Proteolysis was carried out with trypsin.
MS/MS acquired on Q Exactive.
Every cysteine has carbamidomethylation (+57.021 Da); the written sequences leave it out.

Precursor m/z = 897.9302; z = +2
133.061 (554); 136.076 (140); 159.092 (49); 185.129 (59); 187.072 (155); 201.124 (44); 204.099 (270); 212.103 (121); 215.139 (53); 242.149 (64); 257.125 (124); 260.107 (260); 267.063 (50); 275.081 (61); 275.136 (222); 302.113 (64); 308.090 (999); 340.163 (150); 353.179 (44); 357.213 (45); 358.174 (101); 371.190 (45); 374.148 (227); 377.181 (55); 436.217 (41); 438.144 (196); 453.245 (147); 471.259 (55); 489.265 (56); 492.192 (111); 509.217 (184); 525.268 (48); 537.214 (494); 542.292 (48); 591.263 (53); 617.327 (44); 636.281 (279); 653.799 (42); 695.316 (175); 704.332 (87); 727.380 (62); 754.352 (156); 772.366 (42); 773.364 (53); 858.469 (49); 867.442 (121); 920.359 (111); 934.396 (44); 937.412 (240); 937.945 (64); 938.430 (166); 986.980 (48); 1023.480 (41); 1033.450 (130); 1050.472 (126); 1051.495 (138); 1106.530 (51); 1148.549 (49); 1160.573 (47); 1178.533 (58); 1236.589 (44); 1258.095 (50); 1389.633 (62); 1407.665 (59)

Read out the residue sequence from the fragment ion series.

The 2+ precursor at m/z 897.9302 corresponds to a neutral mass of 1793.846 Da.

y series | from C-terminus | start H2O + H+ (19.018):
y1 133.061: +114.043 = N
y2 204.099: +71.038 = A
y3 275.136: +71.037 = A
y5 489.265: +214.129 = a gap, perhaps L/I + T
y6 617.327: +128.062 = Q
y8 858.469: +241.142 = a gap, perhaps L/I + Q
Going from the last y ion to the whole peptide (MH+): 936.38 = a gap of unknown composition

b ladder as read from the N-terminus, with a proton (1.007) as the base:
b2 260.107: +259.100 = a gap, perhaps C(+57.02) + V, or M + Q
b3 374.148: +114.041 = N
b4 537.214: +163.066 = Y
b5 636.281: +99.067 = V
b(n) 1050.472: +414.191 = a gap of unknown composition
b(n) 1178.533: +128.061 = Q

Between the cleavages of b 636.281 and y 858.469, by the precursor mass: 301.11 = a gap, perhaps D + W
Between the cleavages of b 1050.472 and y 858.469, by the precursor mass: 113.08 = L/I

Reading, N- to C-terminus: [259.100]NYV[301.11]LQQ[214.129]AAN (unresolved stretches are given as masses). I and L are not distinguished.

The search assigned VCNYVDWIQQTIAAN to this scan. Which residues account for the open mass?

259.100 = VC[Carbamidomethyl] (calculated 259.099)
301.11 = DW (calculated 301.106)
214.129 = TI (calculated 214.132)
Whole peptide: calculated 1793.841 Da, measured 1793.846.

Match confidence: secure
Assignments: y1 133.061; b4 537.214; b5 636.281; y2 204.099; b2 260.107; b3 374.148; y3 275.136; internal CNY 438.144; a4 509.217; y2-NH3 187.072; internal QQT-H2O 340.163; immonium Y 136.076; b8-NH3 1033.450; b8 1050.472; y3-H2O 257.125; b7-NH3 920.359; internal QQT 358.174; internal IQ 242.149; internal DW 302.113; y7-H2O 727.380; b11-H2O 1389.633; internal CN 275.081; internal IA 185.129; b9 1178.533; y5 489.265; y5-H2O 471.259; internal NYV 377.181; internal TI 215.139; y8 858.469; immonium W 159.092; internal TIAA 357.213; y4-NH3 371.190; y6 617.327